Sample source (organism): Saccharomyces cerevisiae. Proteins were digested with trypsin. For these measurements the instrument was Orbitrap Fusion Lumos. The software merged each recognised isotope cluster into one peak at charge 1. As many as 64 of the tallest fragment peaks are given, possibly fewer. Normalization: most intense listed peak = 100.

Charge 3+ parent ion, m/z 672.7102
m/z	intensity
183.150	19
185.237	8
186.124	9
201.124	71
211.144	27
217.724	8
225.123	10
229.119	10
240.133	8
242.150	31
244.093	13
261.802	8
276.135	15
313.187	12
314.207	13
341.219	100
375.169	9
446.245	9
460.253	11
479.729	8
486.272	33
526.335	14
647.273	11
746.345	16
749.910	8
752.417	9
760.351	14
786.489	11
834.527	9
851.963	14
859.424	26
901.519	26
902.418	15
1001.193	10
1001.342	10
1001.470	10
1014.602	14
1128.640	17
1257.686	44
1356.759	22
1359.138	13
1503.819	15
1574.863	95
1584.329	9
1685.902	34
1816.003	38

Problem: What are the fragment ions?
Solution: {"internal GK": 186.124, "b(2)": 201.124, "internal VE": 229.119, "internal LQ": 242.150, "internal EN": 244.093, "internal LQA": 313.187, "b(3)": 314.207, "y(3)": 341.219, "internal LQAF": 460.253, "y(5)": 526.335, "y(13)++": 752.417, "y(7)": 786.489, "y(15)++": 851.963, "y(8)": 901.519, "y(9)": 1014.602, "y(10)": 1128.640, "y(11)": 1257.686, "y(12)": 1356.759, "y(13)": 1503.819, "y(14)": 1574.863, "y(15)-NH3": 1685.902, "y(16)": 1816.003}

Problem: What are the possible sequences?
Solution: {"TVLQAFVENLDIFGKPPK": "99%"}

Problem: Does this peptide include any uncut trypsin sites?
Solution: Missed sites: 0.